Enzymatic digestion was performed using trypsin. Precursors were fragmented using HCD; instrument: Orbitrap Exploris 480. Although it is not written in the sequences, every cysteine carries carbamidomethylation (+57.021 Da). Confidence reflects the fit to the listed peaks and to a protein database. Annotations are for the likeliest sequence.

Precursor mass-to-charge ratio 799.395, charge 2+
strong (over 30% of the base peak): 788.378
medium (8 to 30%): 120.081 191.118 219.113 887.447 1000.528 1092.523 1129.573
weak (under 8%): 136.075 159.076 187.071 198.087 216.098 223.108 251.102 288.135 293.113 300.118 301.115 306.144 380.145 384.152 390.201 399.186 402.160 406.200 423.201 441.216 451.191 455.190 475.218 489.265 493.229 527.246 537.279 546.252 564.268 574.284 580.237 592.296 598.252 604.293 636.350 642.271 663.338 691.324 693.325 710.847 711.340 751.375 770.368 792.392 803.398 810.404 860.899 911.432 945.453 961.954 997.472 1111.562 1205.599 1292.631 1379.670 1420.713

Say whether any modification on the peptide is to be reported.
No, none to report.

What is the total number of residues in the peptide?
Length: 14 residues.

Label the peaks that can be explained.
788.378 y7; 887.447 y8; 1000.528 y9; 219.113 b2; 1129.573 y10; 120.081 imm(F); 191.118 a2; 380.145 SYE internal; 711.340 b6; 306.144 b3; 390.201 y3; 642.271 PSDVQD internal; 1379.670 y12; 288.135 b3-H2O; 493.229 SYEL internal; 693.325 b6-H2O; 1292.631 y11; 598.252 b5; 223.108 SY-CO internal; 489.265 y4; 527.246 PSDVQ internal; 251.102 SY internal; 293.113 YE internal; 770.368 y7-H2O; 580.237 b5-H2O; 406.200 YEL internal; 136.075 imm(Y); 810.404 b7; 399.186 VPSD internal; 691.324 y6; 1111.562 y10-H2O; 792.392 b7-H2O; 159.076 AS internal; 604.293 y5; 300.118 PSD internal

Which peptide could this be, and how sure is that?
#1 FASYELVPSDVQDK: 99%
Likely co-fragmented peptide: ADNTATTDNASQIFGHDVFTNR, 3+, precursor 799.04. Ions: 187.071 b2; 301.115 b3; 402.160 b4; 537.279 y4; 636.350 y5; 751.375 y6; 945.453 y8; 1092.523 y9; 1205.599 y10